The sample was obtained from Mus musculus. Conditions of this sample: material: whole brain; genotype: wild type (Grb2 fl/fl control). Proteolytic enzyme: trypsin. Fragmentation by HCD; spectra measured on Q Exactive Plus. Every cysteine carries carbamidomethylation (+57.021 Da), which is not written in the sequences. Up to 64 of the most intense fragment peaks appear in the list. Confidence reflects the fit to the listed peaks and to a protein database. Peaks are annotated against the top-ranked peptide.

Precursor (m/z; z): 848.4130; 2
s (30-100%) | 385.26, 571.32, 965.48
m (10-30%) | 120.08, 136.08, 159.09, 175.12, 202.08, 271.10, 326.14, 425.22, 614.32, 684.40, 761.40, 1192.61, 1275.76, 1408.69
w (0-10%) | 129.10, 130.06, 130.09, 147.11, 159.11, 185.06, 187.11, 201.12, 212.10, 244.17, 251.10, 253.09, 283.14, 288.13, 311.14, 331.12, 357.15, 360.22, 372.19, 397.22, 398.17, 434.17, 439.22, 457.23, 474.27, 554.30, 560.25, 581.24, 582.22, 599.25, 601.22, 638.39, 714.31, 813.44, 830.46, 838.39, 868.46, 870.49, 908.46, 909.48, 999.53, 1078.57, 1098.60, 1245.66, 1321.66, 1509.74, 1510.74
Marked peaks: 175.12 (y1 +R), 385.26 (y3 +PL), 614.32 (y6 +GGD), 761.40 (y7 +F), 908.46 (y8 +F), 965.48 (y9 +G), 1078.57 (y10 +I), 1192.61 (y11 +N), 1321.66 (y12 +E), 1408.69 (y13 +S), 1509.74 (y14 +T), 288.13 (b2 +WT), 357.15 (b3-H2O), 601.22 (b5-NH3), 714.31 (b6-NH3), 331.12 (int. SEN), 120.08 (imm(F)), 159.09 (imm(W)), 1510.74 (y14 isotope)
Best candidate: WTSENIGFFGGDPLR, 0.99
Mods: none
Molecular formula: C78H110N20O23
Theoretical neutral mass: 1694.8053 Da
Matched intensity: 39%
Protein match: Neuroligin-1 (Nlgn1, Q99K10)
Residues whose order the peaks leave open: G10-D12, P13-L14
Probable co-eluting peptide: NSSYFVEWIPNNVK (2+, m/z 848.92): 147.11 (y1), 202.08 (b2), 360.22 (y3), 474.27 (y4), 571.32 (y5), 599.25 (b5), 684.40 (y6), 999.53 (y8), 1098.60 (y9), 1245.66 (y10)